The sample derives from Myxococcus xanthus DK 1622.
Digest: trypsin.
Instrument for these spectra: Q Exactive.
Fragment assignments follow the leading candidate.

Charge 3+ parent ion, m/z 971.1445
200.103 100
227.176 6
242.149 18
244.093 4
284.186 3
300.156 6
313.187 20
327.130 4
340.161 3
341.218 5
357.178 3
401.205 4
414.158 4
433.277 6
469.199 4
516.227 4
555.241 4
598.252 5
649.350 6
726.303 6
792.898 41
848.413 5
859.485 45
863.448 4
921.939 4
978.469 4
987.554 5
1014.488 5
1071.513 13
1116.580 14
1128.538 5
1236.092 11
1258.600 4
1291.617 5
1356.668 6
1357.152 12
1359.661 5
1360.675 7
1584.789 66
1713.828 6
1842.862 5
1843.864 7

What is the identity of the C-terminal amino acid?
Lysine, symbol K.

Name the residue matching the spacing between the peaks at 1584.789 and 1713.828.
The step is 129.039; glutamate (E) has residue mass 129.043 and matches it.

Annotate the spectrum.
| m/z | ion |
|---|---|
| 200.10 | b2 |
| 242.15 | internal-QL |
| 244.09 | internal-QD |
| 300.16 | internal-LDA |
| 313.19 | b3 |
| 340.16 | internal-PGAN |
| 357.18 | internal-LQD |
| 401.21 | internal-TLDA |
| 433.28 | y4 |
| 649.35 | y6 |
| 792.90 | y15++ |
| 848.41 | y16-H2O++ |
| 859.49 | y8 |
| 921.94 | y17++ |
| 978.47 | y18++ |
| 987.55 | y9 |
| 1071.51 | y20++ |
| 1116.58 | y10 |
| 1236.09 | y23++ |
| 1291.62 | y24-NH3++ |
| 1356.67 | y25++ |
| 1359.66 | y12 |
| 1360.68 | y12 isotope |
| 1584.79 | y15 |
| 1713.83 | y16 |
| 1842.86 | y17 |
| 1843.86 | y17 isotope |

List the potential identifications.
AQLQDTLDAIEEPGANEEQPLSEASKK
Chance of being right: 99%
Other possibilities: none

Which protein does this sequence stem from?
Uncharacterized protein (MXAN_0572, Q1DET2), residues 208 to 234.

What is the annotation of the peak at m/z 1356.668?
For m/z 1356.668, the assignment is y25++: the last 25 residues (LQDTLDAIEEPGANEEQPLSEASKK), charge 2+.